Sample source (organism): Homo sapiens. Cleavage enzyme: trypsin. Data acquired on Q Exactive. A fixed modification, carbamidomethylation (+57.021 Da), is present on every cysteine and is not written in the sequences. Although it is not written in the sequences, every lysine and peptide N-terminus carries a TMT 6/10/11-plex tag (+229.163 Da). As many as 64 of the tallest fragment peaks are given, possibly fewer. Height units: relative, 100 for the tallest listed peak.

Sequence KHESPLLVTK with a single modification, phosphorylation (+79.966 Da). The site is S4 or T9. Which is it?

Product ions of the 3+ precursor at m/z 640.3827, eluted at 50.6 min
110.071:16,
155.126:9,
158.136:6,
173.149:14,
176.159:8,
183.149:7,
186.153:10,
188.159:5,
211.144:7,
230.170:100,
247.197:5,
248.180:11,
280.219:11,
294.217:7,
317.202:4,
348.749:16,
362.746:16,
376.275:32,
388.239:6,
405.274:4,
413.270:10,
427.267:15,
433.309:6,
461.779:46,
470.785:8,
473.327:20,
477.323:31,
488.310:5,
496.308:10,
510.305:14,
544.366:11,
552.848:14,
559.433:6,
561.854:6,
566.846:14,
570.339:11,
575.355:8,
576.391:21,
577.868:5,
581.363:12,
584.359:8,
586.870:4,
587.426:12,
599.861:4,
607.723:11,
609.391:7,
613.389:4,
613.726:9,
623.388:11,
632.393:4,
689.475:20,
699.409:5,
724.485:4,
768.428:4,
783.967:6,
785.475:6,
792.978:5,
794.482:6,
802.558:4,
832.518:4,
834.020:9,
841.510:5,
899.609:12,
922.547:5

Modification at S4 explains y2 at 477.323, y3 at 576.391 and y4 at 689.475; modification at T9 does not. The position is S4, as in KHES(+79.97)PLLVTK.

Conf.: confident
Peak annotations:
y1: 376.28
y2: 477.32
y3: 576.39
y4: 689.48
y5: 802.56
y6: 899.61
b1: 587.43
b1(2+): 294.22
b2: 724.49
b2(2+): 362.75
b3(2+): 427.27
b4-H3PO4: 922.55
b4-H3PO4(2+): 461.78
b5-H3PO4(2+): 510.31
b6-H3PO4(2+): 566.85
b7-H3PO4(2+): 623.39
a1: 559.43
p-H3PO4(3+): 607.72
int(PL-CO): 183.15
int(PL): 211.14
imm. H: 110.07
tag ion: 230.17